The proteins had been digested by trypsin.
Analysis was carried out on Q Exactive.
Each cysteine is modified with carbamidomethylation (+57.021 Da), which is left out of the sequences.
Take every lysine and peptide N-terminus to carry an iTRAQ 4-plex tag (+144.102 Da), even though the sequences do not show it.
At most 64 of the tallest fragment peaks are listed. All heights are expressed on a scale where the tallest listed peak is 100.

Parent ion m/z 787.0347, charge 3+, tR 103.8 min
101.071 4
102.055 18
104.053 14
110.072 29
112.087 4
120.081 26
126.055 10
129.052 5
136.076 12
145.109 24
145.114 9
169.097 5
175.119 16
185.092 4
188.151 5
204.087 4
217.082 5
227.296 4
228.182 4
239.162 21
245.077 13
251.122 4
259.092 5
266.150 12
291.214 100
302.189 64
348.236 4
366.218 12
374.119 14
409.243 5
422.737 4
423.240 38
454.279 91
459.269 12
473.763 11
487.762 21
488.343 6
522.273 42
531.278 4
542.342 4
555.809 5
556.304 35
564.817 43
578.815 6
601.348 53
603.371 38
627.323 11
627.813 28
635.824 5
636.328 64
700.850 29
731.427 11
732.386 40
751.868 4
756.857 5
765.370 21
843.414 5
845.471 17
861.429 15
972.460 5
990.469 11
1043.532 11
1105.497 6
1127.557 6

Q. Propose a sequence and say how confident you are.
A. AKDQNES[+79.9663]LDEEMFYK (prob. 99%)

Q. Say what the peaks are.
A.
- immonium Q, 101.071
- immonium E, 102.055
- immonium M, 104.053
- immonium F, 120.081
- immonium Y, 136.076
- tag ion, 145.109
- a1, 188.151
- internal DE-CO, 217.082
- internal DE, 245.077
- internal EE, 259.092
- y1, 291.214
- b3++, 302.189
- b4++, 366.218
- internal DEE, 374.119
- b5++, 423.240
- y2, 454.279
- b6++, 487.762
- b2, 488.343
- b7-H3PO4++, 522.273
- b8-H3PO4++, 578.815
- y3, 601.348
- b3, 603.371
- b9-H3PO4++, 636.328
- b10-H3PO4++, 700.850
- b4, 731.427
- y4, 732.386
- b11-H3PO4++, 765.370
- y5-H2O, 843.414
- b5, 845.471
- y5, 861.429
- y6-H2O, 972.460
- y6, 990.469
- b7-H3PO4, 1043.532
- y7, 1105.497

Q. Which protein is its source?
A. Fermitin family homolog 2 (Fermt2, Q8CIB5), residues 660 to 674.